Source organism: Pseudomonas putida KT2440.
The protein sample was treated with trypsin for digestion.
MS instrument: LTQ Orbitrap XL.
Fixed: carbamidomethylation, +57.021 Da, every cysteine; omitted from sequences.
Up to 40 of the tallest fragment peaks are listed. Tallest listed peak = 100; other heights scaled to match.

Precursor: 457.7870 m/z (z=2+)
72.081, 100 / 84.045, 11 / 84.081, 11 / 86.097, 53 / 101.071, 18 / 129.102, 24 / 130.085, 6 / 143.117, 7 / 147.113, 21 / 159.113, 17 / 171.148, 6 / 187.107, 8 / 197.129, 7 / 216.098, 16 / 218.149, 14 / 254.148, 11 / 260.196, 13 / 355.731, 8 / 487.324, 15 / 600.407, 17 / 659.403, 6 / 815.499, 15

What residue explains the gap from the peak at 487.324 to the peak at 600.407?
Measured gap 113.083 versus residue mass 113.084: a match to leucine or isoleucine (L/I).

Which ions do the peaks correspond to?
147.113 (y1 +K); 260.196 (y2 +L); 487.324 (y4 +VQ); 600.407 (y5 +I); 815.499 (y7 +SQ); 187.107 (b2 +VS); 129.102 (y1-18); 130.085 (y1-17); 159.113 (a2); 216.098 (SQ internal); 72.081 (imm V); 84.045 (imm Q-17); 84.081 (imm K-17); 86.097 (imm L/I); 101.071 (imm Q)

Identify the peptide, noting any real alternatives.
{"VSQIVQLK": "99%"}

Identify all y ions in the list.
y1, y2, y4, y5 and y7.

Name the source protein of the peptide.
Flavin reductase like domain-containing protein (PP_1398, Q88N18), residues 132 to 139.

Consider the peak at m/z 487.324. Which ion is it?
m/z 487.324 is assigned as y4, that is, the last 4 residues (VQLK), charge 1+.

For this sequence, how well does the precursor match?
The theoretical m/z is 457.7871, which gives an error of -0.2 ppm.